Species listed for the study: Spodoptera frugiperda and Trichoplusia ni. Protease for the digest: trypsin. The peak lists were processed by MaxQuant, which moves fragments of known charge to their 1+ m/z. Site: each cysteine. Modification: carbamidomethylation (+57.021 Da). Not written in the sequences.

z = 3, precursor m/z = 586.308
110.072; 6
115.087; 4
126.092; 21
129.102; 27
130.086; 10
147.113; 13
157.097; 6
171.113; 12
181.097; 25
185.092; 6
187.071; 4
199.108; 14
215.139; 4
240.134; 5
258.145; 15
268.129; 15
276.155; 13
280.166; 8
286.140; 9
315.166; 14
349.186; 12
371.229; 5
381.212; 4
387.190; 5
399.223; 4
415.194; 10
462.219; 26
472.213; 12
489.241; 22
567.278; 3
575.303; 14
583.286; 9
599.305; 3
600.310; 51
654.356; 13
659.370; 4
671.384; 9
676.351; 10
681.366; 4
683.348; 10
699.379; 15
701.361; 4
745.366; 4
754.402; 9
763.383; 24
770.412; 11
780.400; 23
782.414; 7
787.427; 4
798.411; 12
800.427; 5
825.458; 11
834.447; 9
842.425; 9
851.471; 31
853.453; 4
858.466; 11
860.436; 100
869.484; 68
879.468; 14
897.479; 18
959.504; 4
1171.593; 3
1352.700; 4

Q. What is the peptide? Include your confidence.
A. REEGKPTVPSTIGEEK
ID confidence: secure, 99%
Other candidates: none in contention

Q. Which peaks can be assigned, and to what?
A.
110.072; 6 [unassigned]
115.087; 4 [unassigned]
126.092; 21 [unassigned]
129.102; 27 [y1-H2O]
130.086; 10 [y1-NH3]
147.113; 13 [y1]
157.097; 6 [PS-CO internal]
171.113; 12 [IG internal]
181.097; 25 [PT-H2O internal]
185.092; 6 [PS internal]
187.071; 4 [EG internal]
199.108; 14 [PT internal]
215.139; 4 [TI internal]
240.134; 5 [unassigned]
258.145; 15 [y2-H2O]
268.129; 15 [PST-H2O internal]
276.155; 13 [y2]
280.166; 8 [unassigned]
286.140; 9 [PST internal]
315.166; 14 [EGK internal]
349.186; 12 [b6²⁺]
371.229; 5 [unassigned]
381.212; 4 [unassigned]
387.190; 5 [y3-H2O]
399.223; 4 [PSTI internal]
415.194; 10 [b3]
462.219; 26 [y4]
472.213; 12 [b4]
489.241; 22 [unassigned]
567.278; 3 [unassigned]
575.303; 14 [y5]
583.286; 9 [b5-NH3]
599.305; 3 [unassigned]
600.310; 51 [b5]
654.356; 13 [unassigned]
659.370; 4 [unassigned]
671.384; 9 [unassigned]
676.351; 10 [y6]
681.366; 4 [unassigned]
683.348; 10 [unassigned]
699.379; 15 [unassigned]
701.361; 4 [unassigned]
745.366; 4 [y7-H2O]
754.402; 9 [unassigned]
763.383; 24 [y7]
770.412; 11 [a7]
780.400; 23 [b7-H2O]
782.414; 7 [unassigned]
787.427; 4 [unassigned]
798.411; 12 [b7]
800.427; 5 [unassigned]
825.458; 11 [unassigned]
834.447; 9 [unassigned]
842.425; 9 [y8-H2O]
851.471; 31 [unassigned]
853.453; 4 [unassigned]
858.466; 11 [unassigned]
860.436; 100 [y8]
869.484; 68 [a8]
879.468; 14 [b8-H2O]
897.479; 18 [b8]
959.504; 4 [y9]
1171.593; 3 [unassigned]
1352.700; 4 [unassigned]

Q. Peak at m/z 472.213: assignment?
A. You are looking at b4 at m/z 472.213, which corresponds to the first 4 residues (REEG), charge 1+.